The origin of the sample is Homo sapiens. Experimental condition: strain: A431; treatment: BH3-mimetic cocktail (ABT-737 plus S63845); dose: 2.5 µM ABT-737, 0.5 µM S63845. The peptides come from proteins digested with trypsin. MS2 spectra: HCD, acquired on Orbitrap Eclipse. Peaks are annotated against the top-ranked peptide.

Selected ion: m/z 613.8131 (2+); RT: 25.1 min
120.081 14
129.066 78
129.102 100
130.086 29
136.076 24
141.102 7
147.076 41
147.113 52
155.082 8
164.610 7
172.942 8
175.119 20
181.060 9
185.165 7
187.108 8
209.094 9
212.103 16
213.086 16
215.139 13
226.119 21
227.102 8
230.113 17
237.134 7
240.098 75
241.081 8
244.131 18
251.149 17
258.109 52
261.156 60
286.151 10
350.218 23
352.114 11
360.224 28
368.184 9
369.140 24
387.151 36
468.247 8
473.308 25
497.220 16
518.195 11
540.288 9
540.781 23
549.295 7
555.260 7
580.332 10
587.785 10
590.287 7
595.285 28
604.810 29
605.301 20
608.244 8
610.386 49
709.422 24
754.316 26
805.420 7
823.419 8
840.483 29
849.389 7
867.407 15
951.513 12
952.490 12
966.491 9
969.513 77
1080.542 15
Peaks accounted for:
| m/z | ion |
|---|---|
| 129.102 | y1-H2O |
| 130.086 | y1-NH3 |
| 147.113 | y1 |
| 230.113 | a2 |
| 237.134 | internal VH |
| 240.098 | b2-H2O |
| 241.081 | b2-NH3 |
| 244.131 | y2-NH3 |
| 251.149 | internal HL |
| 258.109 | b2 |
| 261.156 | y2 |
| 350.218 | internal VHL |
| 360.224 | y3 |
| 369.140 | b3-H2O |
| 387.151 | b3 |
| 473.308 | y4 |
| 497.220 | internal EMVH |
| 518.195 | b4 |
| 540.288 | y9-H2O++ |
| 540.781 | y9-NH3++ |
| 549.295 | y9++ |
| 604.810 | p-H2O++ |
| 605.301 | p-NH3++ |
| 709.422 | y6 |
| 754.316 | b6 |
| 840.483 | y7 |
| 849.389 | b7-H2O |
| 867.407 | b7 |
| 951.513 | y8-H2O |
| 952.490 | y8-NH3 |
| 969.513 | y8 |
| 1080.542 | y9-NH3 |
Putative peptide: [Acetyl]-SQEMVHLVNK
Conf.: fairly confident
Mods: acetylation on the N-terminus | Formula: C52H87N15O17S | Error: -0.7 ppm | Cleavages seen: 8 of 9 | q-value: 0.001 | From protein: CD44 antigen (CD44, P16070) | Organism: Homo sapiens | Precursor neutral mass: 1225.612 Da | Order taken from the database: V5-H6